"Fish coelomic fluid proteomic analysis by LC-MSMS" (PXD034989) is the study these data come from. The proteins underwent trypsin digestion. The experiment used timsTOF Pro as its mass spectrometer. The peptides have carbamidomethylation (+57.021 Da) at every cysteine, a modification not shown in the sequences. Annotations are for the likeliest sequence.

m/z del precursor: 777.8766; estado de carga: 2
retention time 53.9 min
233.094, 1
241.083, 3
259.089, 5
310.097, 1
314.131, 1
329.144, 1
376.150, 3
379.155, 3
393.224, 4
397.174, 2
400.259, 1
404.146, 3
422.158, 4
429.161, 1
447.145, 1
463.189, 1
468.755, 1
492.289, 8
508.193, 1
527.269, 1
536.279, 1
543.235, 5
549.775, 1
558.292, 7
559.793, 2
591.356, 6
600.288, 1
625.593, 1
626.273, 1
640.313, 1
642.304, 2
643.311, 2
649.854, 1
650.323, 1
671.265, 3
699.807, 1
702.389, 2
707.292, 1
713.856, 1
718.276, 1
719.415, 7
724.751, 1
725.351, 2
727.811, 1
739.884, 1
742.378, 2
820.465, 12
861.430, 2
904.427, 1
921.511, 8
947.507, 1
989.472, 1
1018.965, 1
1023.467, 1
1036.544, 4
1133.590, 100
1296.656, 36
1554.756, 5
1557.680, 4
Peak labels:
- y10+, 1133.590
- y11+, 1296.656
- y7+, 820.465
- y4+, 492.289
- y8+, 921.511
- y6+, 719.415
- y10-H2O++, 558.292
- y5+, 591.356
- internal PDTTQ, 543.235
- b2+, 259.089
- y3+, 393.224
- y9+, 1036.544
- b3+, 422.158
- b3-H2O+, 404.146
- b2-H2O+, 241.083
- internal YPD, 376.150
- y6-NH3+, 702.389
- internal PDTTQV, 642.304
- internal PDT, 314.131
- y11-NH3++, 640.313
Match: EEYPDTTQVVFAR, 99%
Modifications: none
Calculated mass: 1553.7362 Da
Mass error: +1.6 ppm
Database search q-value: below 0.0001
Observed mass: 1553.739 Da
Stretches of unproven order: F11-R13